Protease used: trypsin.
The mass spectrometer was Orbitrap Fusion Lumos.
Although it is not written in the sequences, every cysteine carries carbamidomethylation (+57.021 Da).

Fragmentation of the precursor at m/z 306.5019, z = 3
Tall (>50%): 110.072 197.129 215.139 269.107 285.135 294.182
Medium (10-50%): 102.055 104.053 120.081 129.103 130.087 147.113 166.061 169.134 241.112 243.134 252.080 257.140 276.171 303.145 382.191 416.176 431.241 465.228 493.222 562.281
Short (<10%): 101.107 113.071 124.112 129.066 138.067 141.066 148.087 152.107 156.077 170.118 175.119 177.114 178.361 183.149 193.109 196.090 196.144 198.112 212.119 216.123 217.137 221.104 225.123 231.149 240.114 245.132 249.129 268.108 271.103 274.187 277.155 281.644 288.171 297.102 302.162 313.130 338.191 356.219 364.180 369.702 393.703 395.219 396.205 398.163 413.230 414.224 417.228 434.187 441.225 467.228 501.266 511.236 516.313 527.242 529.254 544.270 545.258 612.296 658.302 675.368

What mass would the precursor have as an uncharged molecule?
By the relation M = (m/z − 1.00728) × 3, M is 916.484 Da.

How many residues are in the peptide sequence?
Number of residues: 7.

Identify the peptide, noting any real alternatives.
IELMHFK [0.99]

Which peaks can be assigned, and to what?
{"110.072": "immonium H", "269.107": "int. MH", "215.139": "a2", "294.182": "y2", "285.135": "int. HF", "431.241": "y3", "257.140": "int. HF-CO", "129.103": "y1-H2O", "416.176": "int. MHF", "104.053": "immonium M", "147.113": "y1", "562.281": "y4", "130.087": "y1-NH3", "102.055": "immonium E", "241.112": "int. MH-CO", "120.081": "immonium F", "382.191": "int. LMH", "276.171": "y2-H2O", "243.134": "b2", "216.123": "y3²⁺", "217.137": "int. LM-CO", "225.123": "b2-H2O", "393.703": "y6-H2O²⁺", "413.230": "y3-H2O", "281.644": "y4²⁺", "675.368": "y5", "277.155": "y2-NH3", "101.107": "immonium K", "545.258": "y4-NH3", "511.236": "int. ELMH", "544.270": "y4-H2O", "356.219": "b3", "245.132": "int. LM"}

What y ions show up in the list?
y1, y2, y3, y4 and y5.

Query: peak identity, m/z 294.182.
m/z 294.182 is labelled y2, which refers to the last 2 residues (FK), charge 1+.

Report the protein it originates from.
Protein phosphatase CheZ (cheZ, A5F6J8), residues 123 to 129.